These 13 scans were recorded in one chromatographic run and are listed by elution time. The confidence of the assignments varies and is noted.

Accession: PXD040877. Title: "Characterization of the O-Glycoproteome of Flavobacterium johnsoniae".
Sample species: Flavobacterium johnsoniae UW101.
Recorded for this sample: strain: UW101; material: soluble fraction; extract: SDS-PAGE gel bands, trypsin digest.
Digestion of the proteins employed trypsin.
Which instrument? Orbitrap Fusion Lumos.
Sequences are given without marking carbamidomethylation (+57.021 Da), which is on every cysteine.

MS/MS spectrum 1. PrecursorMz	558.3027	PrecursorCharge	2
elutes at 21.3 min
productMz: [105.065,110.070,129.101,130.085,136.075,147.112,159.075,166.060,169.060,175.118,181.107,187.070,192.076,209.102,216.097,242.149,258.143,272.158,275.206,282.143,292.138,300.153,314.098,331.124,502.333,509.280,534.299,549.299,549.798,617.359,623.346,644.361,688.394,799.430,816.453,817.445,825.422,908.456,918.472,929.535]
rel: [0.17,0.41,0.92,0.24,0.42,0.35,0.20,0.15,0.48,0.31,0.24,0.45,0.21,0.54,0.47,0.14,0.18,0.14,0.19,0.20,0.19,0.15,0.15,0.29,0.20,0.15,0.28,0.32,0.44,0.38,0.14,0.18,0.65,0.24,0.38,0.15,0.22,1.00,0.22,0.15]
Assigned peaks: 129.101 (y1-H2O); 130.085 (y1-NH3); 147.112 (y1); 159.075 (a2); 169.060 (b2-H2O); 187.070 (b2); 242.149 (int. LQ); 272.158 (a3); 275.206 (y2); 282.143 (b3-H2O); 300.153 (b3); 502.333 (y5); 549.299 (precursor-H2O^2); 549.798 (precursor-H2O^2 13C); 617.359 (y6); 688.394 (y7); 799.430 (y8-NH3); 816.453 (y8); 929.535 (y9)
Plausible peptides:
* (ac)-SGLQADGAVKK | 80%
Measured neutral mass: 1114.591 Da

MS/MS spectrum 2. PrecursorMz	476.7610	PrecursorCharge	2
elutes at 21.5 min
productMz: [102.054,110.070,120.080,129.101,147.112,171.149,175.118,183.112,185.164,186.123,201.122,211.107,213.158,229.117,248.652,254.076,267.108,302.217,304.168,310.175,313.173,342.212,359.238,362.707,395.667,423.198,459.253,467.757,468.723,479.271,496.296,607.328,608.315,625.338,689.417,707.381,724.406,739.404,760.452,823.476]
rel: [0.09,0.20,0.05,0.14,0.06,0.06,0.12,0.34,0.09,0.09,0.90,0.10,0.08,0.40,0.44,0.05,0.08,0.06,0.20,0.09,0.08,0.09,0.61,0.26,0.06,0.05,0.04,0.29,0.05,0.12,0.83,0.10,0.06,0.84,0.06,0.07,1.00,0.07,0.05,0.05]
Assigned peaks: 102.054 (a1); 110.070 (H immonium); 186.123 (y1-NH3); 201.122 (a2); 211.107 (b2-H2O); 229.117 (b2); 248.652 (y4^2); 267.108 (int. EH); 302.217 (y2); 304.168 (y5-H2O^2); 310.175 (b3-H2O); 313.173 (y5^2); 342.212 (y3-NH3); 359.238 (y3); 362.707 (y6^2); 423.198 (int. VEHG); 467.757 (precursor-H2O^2); 479.271 (y4-NH3); 496.296 (y4); 607.328 (y5-H2O); 608.315 (y5-NH3); 625.338 (y5); 707.381 (y6-NH3); 724.406 (y6); 823.476 (y7)
Plausible peptides:
* EVVEHGVR(me2) | 65%
Measured neutral mass: 951.507 Da

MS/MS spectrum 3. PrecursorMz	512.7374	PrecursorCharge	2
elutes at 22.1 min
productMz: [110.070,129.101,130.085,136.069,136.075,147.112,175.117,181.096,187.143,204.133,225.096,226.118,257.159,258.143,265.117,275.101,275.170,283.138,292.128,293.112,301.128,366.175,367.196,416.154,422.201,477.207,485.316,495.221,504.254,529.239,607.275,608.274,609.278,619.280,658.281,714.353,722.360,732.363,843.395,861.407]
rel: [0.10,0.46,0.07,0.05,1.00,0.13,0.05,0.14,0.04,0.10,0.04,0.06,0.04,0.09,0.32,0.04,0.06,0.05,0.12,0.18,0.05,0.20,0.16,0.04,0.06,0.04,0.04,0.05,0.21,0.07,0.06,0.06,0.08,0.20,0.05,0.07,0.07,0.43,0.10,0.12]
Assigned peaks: 110.070 (H immonium); 129.101 (y1-H2O); 130.085 (y1-NH3); 136.075 (Y immonium); 147.112 (y1); 204.133 (y2); 265.117 (a2); 275.101 (b2-H2O); 293.112 (b2); 301.128 (int. HY); 366.175 (int. IDH); 367.196 (y3); 416.154 (int. DHY); 422.201 (y7-H2O^2); 504.254 (y4); 529.239 (int. IDHY); 619.280 (y5); 658.281 (b5); 714.353 (y6-H2O); 732.363 (y6); 843.395 (y7-H2O); 861.407 (y7)
Plausible peptides:
* YQ(deam)IDHYGK | 99%
Modifications: deamidation on Q2
Elemental formula: C47H65N11O15
Calculated monoisotopic mass: 1023.4662 Da
Error: -5.8 ppm
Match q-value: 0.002
Taxon: Flavobacterium johnsoniae
Measured neutral mass: 1023.460 Da
Order taken from the database: none

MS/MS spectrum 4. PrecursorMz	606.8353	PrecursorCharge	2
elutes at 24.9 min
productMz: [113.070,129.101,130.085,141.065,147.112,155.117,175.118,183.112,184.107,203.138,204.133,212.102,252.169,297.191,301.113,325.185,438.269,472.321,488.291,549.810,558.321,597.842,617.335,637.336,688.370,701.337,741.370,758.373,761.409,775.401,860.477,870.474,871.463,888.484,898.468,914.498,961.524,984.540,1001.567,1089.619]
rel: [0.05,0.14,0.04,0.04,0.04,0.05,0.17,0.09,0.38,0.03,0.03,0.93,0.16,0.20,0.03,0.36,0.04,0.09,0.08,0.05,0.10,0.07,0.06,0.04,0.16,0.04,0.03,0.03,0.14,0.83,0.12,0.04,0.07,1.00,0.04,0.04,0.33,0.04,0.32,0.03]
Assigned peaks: 113.070 (a1); 141.065 (b1); 175.118 (y1); 184.107 (a2); 212.102 (b2); 297.191 (a3); 325.185 (b3); 438.269 (b4); 488.291 (y4); 617.335 (y5); 688.370 (y6); 758.373 (y7-NH3); 775.401 (y7); 870.474 (y8-H2O); 871.463 (y8-NH3); 888.484 (y8); 984.540 (y9-NH3); 1001.567 (y9)
Plausible peptides:
* (+26)-NALLSAENAKR | 85%
Modifications: an acetaldehyde adduct on the N-terminus
Calculated monoisotopic mass: 1211.6622 Da
Error: -5.1 ppm
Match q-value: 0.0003
Taxon: Flavobacterium johnsoniae
Measured neutral mass: 1211.656 Da
Order taken from the database: N8-K10

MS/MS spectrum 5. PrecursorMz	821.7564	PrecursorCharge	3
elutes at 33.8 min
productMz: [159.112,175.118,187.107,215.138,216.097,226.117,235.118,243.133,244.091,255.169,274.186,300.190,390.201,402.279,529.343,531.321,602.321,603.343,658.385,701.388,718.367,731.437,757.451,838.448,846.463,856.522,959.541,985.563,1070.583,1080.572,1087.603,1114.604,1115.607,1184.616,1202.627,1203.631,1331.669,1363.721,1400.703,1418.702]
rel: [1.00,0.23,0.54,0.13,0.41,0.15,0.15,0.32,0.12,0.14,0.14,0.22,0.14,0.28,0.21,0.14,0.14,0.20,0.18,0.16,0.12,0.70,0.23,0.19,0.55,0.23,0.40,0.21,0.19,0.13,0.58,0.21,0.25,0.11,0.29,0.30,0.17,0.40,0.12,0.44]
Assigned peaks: 159.112 (a2); 187.107 (b2); 215.138 (int. IE-CO); 216.097 (int. N(deam)Q-CO); 243.133 (int. IE); 244.091 (int. N(deam)Q); 300.190 (b3); 390.201 (int. IEF); 402.279 (y3); 531.321 (y4); 731.437 (y6); 846.463 (y7); 959.541 (y8); 1070.583 (y9-NH3); 1087.603 (y9); 1184.616 (y10-H2O); 1202.627 (y10); 1203.631 (y10 13C); 1331.669 (y11); 1400.703 (y12-H2O); 1418.702 (y12)
Plausible peptides:
* SVIEFLNNKSEN(deam)QIDSLEVRK | 98%
Modifications: deamidation on N12
Elemental formula: C106H175N29O38
Calculated monoisotopic mass: 2462.2653 Da
Error: -7.3 ppm
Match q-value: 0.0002
Taxon: Flavobacterium johnsoniae
Measured neutral mass: 2462.247 Da
Order taken from the database: S1-V2, E4-K9, S16-L17, V19-K21

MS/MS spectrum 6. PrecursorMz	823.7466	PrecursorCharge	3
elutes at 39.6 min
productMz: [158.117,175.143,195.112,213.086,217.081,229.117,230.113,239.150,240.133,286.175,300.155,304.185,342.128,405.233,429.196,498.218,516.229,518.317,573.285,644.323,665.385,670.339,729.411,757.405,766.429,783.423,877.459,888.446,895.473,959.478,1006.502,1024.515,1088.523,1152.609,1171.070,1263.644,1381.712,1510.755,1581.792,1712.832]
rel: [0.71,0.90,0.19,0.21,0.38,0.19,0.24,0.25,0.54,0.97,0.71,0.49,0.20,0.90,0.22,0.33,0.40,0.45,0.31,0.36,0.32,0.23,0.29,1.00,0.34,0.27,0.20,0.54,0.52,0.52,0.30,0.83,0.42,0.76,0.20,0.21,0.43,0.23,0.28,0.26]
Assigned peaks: none made
Plausible peptides: unassigned
Measured neutral mass: 2468.218 Da

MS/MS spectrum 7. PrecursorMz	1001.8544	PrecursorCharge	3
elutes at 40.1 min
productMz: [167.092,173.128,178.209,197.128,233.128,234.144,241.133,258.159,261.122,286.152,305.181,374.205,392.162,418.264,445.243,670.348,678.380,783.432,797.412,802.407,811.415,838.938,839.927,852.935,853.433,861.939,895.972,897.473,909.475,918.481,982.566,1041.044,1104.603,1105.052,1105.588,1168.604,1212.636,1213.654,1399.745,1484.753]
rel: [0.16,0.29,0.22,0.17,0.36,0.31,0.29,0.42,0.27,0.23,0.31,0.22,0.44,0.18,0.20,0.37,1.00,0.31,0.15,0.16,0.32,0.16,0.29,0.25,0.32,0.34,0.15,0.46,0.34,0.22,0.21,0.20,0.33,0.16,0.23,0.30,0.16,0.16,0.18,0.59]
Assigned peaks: 197.128 (int. VP); 233.128 (int. PY-CO); 234.144 (y2); 261.122 (int. PY); 286.152 (b2); 305.181 (y3); 374.205 (int. PYI); 392.162 (int. PFM(ox)); 418.264 (y4); 445.243 (int. PYIA); 670.348 (b6); 678.380 (y6); 783.432 (b7); 802.407 (b16-H2O^2); 811.415 (b16^2); 852.935 (b17-H2O^2); 853.433 (b17-NH3^2); 861.939 (b17^2); 897.473 (b8); 909.475 (b18-H2O^2); 918.481 (b18^2); 1104.603 (y10-CH4SO); 1105.052 (b21-H2O^2); 1168.604 (y10); 1484.753 (b15)
Plausible peptides:
* ERN(deam)GLVINITTGASGHTLPFM(ox)VPYIASK | 80%
Measured neutral mass: 3002.541 Da

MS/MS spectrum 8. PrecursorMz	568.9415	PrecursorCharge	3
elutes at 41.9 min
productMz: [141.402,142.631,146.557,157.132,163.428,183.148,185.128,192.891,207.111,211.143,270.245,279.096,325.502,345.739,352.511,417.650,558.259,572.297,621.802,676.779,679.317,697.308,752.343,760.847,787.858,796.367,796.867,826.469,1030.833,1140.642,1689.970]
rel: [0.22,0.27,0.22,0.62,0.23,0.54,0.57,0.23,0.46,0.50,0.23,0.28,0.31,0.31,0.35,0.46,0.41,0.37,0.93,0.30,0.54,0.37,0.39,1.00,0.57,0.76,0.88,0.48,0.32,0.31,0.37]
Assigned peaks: none made
Plausible peptides: unknown
Measured neutral mass: 1703.803 Da

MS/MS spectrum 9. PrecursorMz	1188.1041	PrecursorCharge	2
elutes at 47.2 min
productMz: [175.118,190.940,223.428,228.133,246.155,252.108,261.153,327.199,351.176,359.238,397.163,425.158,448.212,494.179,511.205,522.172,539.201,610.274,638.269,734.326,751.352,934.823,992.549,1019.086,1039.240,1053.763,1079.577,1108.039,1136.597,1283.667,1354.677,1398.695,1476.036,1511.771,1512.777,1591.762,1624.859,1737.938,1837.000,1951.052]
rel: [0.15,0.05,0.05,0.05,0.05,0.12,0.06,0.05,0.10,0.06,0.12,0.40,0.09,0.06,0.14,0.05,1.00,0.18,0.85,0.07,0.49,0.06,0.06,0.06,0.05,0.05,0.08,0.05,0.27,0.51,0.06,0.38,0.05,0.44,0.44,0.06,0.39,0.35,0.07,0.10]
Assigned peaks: 175.118 (y1); 246.155 (y2); 252.108 (int. HN); 327.199 (int. NVL); 351.176 (int. HNV); 359.238 (y3); 397.163 (a3); 425.158 (b3); 511.205 (a4); 522.172 (b4-NH3); 539.201 (b4); 610.274 (a5); 638.269 (b5); 734.326 (b6-NH3); 751.352 (b6); 992.549 (y8); 1079.577 (y9); 1136.597 (y10); 1283.667 (y11); 1398.695 (y12); 1511.771 (y13); 1512.777 (y13 13C); 1624.859 (y14); 1737.938 (y15); 1837.000 (y16); 1951.052 (y17)
Plausible peptides:
* (fo)-MQHNVLILDFGSQYTQLIAR | 90%
Modifications: formylation on the N-terminus
Elemental formula: C106H167N29O31S
Calculated monoisotopic mass: 2374.2104 Da
Error: -7.0 ppm
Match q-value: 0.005
Taxon: Flavobacterium johnsoniae
Measured neutral mass: 2374.194 Da
Order taken from the database: M1-H3, Q13-L17

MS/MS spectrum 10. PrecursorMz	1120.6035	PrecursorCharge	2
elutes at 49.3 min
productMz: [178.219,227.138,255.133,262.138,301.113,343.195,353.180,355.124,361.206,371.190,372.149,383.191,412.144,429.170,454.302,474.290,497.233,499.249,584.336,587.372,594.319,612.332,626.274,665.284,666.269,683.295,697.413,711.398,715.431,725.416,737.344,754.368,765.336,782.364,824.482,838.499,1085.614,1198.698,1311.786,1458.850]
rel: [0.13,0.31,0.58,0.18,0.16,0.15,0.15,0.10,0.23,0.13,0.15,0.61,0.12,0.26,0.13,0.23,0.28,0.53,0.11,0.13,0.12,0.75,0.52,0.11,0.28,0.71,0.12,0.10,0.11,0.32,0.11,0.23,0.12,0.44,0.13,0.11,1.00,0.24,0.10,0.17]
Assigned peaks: 227.138 (a2); 255.133 (b2); 262.138 (y2); 301.113 (int. NEG); 343.195 (y3-H2O); 361.206 (y3); 371.190 (int. PSSV); 372.149 (int. EQN); 383.191 (b3); 429.170 (int. QNEG); 454.302 (int. VQII); 474.290 (y4); 497.233 (b4); 499.249 (int. PSSVQ); 587.372 (y5); 612.332 (int. PSSVQI); 626.274 (b5); 665.284 (b6-H2O); 666.269 (b6-NH3); 683.295 (b6); 715.431 (y6); 754.368 (a7); 765.336 (b7-NH3); 782.364 (b7); 1085.614 (y10); 1198.698 (y11); 1311.786 (y12); 1458.850 (y13)
Plausible peptides:
* (+26)-VEQNEGVFIIPSSVQIIVDK | 90%
Modifications: an acetaldehyde adduct on the N-terminus
Calculated monoisotopic mass: 2239.2100 Da
Error: -7.8 ppm
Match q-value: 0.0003
Taxon: Flavobacterium johnsoniae
Measured neutral mass: 2239.192 Da
Order taken from the database: V1-E2, P11-V14, D19-K20

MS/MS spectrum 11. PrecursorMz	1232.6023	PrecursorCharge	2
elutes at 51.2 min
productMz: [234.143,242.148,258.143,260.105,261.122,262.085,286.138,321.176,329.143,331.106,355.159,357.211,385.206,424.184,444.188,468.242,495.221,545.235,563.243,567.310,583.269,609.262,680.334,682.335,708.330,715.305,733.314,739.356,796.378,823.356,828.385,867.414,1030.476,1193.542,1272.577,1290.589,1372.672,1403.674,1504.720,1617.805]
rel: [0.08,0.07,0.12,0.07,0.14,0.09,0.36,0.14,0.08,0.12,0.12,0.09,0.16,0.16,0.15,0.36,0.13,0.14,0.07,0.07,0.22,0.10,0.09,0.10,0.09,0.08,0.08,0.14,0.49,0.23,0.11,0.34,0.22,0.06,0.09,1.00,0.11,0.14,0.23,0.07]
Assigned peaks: 234.143 (y2); 258.143 (a3); 260.105 (int. VC); 261.122 (int. PY); 262.085 (int. CT); 286.138 (b3); 321.176 (y3); 329.143 (int. GGVD); 357.211 (a4); 385.206 (b4); 424.184 (int. PYY); 468.242 (y4); 495.221 (int. PYYA); 545.235 (b5); 583.269 (y5); 609.262 (int. PYYAGG); 682.335 (y6); 715.305 (b7-H2O); 733.314 (b7); 739.356 (y7); 796.378 (y8); 828.385 (b8-H2O); 867.414 (y9); 1030.476 (y10); 1193.542 (y11); 1272.577 (y12-H2O); 1290.589 (y12); 1403.674 (y13); 1504.720 (y14); 1617.805 (y15)
Plausible peptides:
* N(deam)GIVCTSLITLPYYAGGVDFSSK at M+1 | 90%
Modifications: deamidation on N1
Elemental formula: C111H171N25O36S
Calculated monoisotopic mass: 2462.2039 Da
Taxon: Flavobacterium johnsoniae
Measured neutral mass: 2463.190 Da (M+1 peak)
Order taken from the database: N1-I3, T6-S7, S22-K23

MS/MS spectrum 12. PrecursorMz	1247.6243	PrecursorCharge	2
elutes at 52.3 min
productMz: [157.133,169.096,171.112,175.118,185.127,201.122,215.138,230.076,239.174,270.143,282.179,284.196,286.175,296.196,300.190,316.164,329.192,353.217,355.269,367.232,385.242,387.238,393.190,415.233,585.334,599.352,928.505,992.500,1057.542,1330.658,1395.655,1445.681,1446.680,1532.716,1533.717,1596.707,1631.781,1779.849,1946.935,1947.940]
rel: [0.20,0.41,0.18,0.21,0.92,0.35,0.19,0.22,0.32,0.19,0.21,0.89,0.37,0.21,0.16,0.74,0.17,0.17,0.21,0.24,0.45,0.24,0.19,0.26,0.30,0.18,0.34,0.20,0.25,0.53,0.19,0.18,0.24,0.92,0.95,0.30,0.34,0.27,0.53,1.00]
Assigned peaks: 157.133 (a2); 175.118 (y1); 185.127 (b2); 270.143 (int. TPA); 282.179 (int. VVT-H2O); 284.196 (b3); 300.190 (int. VVT); 316.164 (int. PAF); 329.192 (y3-CH4SO); 393.190 (y3); 415.233 (int. PAFV); 928.505 (y8-CH4SO); 992.500 (y8); 1057.542 (y9-CH4SO); 1330.658 (y11-CH4SO); 1445.681 (y12-CH4SO); 1446.680 (y12-CH4SO 13C); 1532.716 (y13-CH4SO); 1533.717 (y13-CH4SO 13C); 1596.707 (y13); 1631.781 (y14-CH4SO); 1946.935 (y17-CH4SO); 1947.940 (y17-CH4SO 13C)
Plausible peptides:
* LAVVTPAFVSDCLETLE(me)EIAM(ox)R | 20%
* LAVVTPAFVSDCLETLEE(me)IAM(ox)R | 20%
Positional isomers that this scan does not fully resolve.
Measured neutral mass: 2493.234 Da

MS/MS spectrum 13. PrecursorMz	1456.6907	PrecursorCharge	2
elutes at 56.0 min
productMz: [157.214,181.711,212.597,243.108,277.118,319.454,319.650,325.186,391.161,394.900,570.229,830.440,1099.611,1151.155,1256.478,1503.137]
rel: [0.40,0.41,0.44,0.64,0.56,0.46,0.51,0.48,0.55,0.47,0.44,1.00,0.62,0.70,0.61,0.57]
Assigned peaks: 277.118 (b2); 391.161 (b3); 830.440 (y6); 1099.611 (y9)
Plausible peptides:
* FENQSFTPDLAEGASM(ox)AGVLLEFFFK at M+1 | 60%
Measured neutral mass: 2911.367 Da (M+1 peak)